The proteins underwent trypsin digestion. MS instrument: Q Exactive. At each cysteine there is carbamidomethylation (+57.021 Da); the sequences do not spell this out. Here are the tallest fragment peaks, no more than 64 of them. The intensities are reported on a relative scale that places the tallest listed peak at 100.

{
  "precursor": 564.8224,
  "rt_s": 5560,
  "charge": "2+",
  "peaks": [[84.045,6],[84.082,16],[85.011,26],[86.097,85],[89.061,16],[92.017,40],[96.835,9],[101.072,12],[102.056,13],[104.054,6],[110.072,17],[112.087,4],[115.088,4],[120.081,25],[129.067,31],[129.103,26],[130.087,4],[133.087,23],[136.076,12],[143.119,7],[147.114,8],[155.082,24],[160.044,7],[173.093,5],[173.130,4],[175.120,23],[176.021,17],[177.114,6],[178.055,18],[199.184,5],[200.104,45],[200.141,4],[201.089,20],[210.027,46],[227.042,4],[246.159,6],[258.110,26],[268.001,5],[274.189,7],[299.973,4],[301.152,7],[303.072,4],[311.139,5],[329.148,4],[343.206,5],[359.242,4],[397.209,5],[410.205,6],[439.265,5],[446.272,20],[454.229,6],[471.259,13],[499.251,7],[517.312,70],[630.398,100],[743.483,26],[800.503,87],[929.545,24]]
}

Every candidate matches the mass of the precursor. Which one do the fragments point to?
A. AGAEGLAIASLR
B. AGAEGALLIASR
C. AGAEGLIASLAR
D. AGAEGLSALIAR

Choose C, AGAEGLIASLAR.

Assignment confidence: 99%
Peak labels: 175.12 y1 +R, 246.16 y2 +A, 359.24 y3 +L, 446.27 y4 +S, 517.31 y5 +A, 630.40 y6 +I, 743.48 y7 +L, 800.50 y8 +G, 929.55 y9 +E, 129.07 b2 +AG, 200.10 b3 +A, 329.15 b4 +E, 499.25 b6 +GL, 311.14 b4-18, 101.07 a2, 301.15 a4, 471.26 a6, 173.09 internal AE-28, 201.09 internal AE, 258.11 internal GAE, 84.05 E-18 immonium, 86.10 L/I immonium, 102.06 E immonium, 112.09 R-17 immonium